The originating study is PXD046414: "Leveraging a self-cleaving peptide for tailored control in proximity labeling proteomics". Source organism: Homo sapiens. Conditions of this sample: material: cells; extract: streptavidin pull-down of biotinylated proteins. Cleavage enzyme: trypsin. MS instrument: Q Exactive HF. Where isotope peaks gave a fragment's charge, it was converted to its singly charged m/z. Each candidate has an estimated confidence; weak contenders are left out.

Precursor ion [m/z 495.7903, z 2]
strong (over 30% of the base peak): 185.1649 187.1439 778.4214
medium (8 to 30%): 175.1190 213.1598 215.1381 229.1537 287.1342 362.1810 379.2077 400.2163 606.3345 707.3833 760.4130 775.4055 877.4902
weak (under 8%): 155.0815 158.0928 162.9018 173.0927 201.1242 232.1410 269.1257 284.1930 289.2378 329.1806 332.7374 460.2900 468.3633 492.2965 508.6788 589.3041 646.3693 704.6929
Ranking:
#1 LVATNLFGR | 99%
Modified residues: none
Elemental formula: C45H75N13O12
Monoisotopic mass: 989.5658 Da
Explained intensity: 75%
Specificity: one end was not made by the enzyme
Matched peaks:
* 155.0815 = internal AT-H2O
* 158.0928 = y1-NH3
* 173.0927 = internal AT
* 175.1190 = y1
* 185.1649 = a2
* 213.1598 = b2
* 232.1410 = y2
* 269.1257 = internal ATN-H2O
* 284.1930 = b3
* 287.1342 = internal ATN
* 329.1806 = internal TNL
* 362.1810 = y3-NH3
* 379.2077 = y3
* 400.2163 = internal ATNL
* 492.2965 = y4
* 589.3041 = y5-NH3
* 606.3345 = y5
* 707.3833 = y6
* 760.4130 = y7-H2O
* 778.4214 = y7
* 877.4902 = y8